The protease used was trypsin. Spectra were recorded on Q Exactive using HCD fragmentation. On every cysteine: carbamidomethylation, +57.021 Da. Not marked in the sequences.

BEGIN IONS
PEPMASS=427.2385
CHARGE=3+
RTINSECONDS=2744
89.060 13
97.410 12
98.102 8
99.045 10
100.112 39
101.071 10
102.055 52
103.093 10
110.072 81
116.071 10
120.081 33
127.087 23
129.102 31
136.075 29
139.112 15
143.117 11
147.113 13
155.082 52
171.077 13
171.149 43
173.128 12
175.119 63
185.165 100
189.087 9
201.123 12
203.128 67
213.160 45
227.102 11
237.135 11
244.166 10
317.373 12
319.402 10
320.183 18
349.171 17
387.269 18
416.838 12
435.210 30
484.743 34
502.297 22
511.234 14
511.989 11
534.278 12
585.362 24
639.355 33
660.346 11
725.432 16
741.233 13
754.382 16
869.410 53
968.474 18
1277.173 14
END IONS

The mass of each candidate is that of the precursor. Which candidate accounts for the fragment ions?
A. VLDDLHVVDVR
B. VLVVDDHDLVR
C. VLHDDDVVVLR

B
b and y ions with a match: 3 for A, 12 for B and 4 for C.

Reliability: secure, 99%
What each peak is:
110.072 immonium H
175.119 y1
185.165 a2
213.160 b2
320.183 y5 2+
387.269 y3
435.210 y7 2+
484.743 y8 2+
502.297 y4
534.278 y9 2+
639.355 y5
754.382 y6
869.410 y7
968.474 y8